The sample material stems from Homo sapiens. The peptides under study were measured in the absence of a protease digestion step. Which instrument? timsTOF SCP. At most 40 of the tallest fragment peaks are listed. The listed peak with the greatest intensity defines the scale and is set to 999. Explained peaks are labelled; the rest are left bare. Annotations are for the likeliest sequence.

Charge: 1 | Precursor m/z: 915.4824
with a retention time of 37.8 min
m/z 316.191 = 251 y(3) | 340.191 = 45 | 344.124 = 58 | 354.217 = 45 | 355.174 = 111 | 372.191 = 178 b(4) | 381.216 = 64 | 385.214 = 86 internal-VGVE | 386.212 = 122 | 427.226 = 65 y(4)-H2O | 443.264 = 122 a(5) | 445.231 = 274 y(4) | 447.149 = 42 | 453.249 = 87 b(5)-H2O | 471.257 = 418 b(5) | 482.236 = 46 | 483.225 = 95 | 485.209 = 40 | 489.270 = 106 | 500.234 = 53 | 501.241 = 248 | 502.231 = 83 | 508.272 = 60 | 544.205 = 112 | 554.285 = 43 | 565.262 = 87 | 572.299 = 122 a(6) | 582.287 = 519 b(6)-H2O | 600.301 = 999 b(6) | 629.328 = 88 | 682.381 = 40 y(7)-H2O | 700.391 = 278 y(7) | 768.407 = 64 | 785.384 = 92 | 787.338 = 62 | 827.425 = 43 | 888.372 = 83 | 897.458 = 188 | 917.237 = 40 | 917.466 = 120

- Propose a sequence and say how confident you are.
  SQVGVEPSI (confidence 0.99)

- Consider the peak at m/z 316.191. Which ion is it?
  m/z 316.191 represents y(3), namely the last 3 residues (PSI), charge 1+.

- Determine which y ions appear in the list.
  y3, y4 and y7.

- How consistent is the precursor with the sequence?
  The theoretical m/z is 915.4782, which gives an error of +4.6 ppm.

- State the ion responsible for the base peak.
  It is b(6) at m/z 600.301: the first 6 residues (SQVGVE), charge 1+.